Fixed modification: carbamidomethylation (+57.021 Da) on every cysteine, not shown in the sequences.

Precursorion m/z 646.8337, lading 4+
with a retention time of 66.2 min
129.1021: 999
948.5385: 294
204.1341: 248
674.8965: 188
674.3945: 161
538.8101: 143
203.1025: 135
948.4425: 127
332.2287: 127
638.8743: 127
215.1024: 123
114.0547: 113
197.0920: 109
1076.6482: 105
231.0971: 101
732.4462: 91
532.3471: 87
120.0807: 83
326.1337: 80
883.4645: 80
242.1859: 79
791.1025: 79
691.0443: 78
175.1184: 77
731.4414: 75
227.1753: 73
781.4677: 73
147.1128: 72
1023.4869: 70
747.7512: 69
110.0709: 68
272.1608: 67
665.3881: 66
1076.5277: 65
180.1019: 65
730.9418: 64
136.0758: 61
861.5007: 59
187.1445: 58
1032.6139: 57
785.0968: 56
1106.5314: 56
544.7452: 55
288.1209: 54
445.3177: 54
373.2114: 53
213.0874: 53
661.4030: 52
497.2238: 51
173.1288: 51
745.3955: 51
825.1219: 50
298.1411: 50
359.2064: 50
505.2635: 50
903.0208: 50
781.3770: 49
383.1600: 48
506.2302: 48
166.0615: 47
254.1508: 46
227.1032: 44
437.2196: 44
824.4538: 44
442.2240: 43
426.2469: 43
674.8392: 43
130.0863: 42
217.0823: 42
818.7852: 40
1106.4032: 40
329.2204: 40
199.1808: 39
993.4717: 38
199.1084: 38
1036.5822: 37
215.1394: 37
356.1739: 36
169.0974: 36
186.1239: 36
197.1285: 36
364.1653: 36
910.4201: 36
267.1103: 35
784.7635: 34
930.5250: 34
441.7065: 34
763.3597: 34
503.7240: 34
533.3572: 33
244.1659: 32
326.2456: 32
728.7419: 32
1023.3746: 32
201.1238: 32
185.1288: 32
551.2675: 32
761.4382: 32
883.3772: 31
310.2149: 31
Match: [Acetyl]-ATEGLHENETLASLKSEAESLKGK
Reliability: 90%
Chemical formula: C109H182N30O42
Calculated monoisotopic mass: 2583.3028 Da
Mass error: +1.1 ppm
Bond coverage: 8 of 23
Order not fixed by the main ion series: E3-A12, S13-E19
Peak labels: 129.1021 is y1-H2O+, 204.1341 is y2+, 332.2287 is y3+, 215.1024 is b2+, 114.0547 is b1+, 197.0920 is b2-H2O+, 532.3471 is y5+, 326.1337 is b3-H2O+, 147.1128 is y1+, 110.0709 is imm. H, 445.3177 is y4+, 383.1600 is b4-H2O+, 426.2469 is y12+++, 130.0863 is y1-NH3+, 186.1239 is y2-H2O+

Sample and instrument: The analysed material came from Homo sapiens. Sample details: clinical group: histologically normal; time: adult; material: frontal cortex; extract: basic reversed-phase peptide fractionation; method: basic reversed-phase fractionation, LTQ Orbitrap Elite; fraction: 19. The technique used to fragment the peptides was HCD.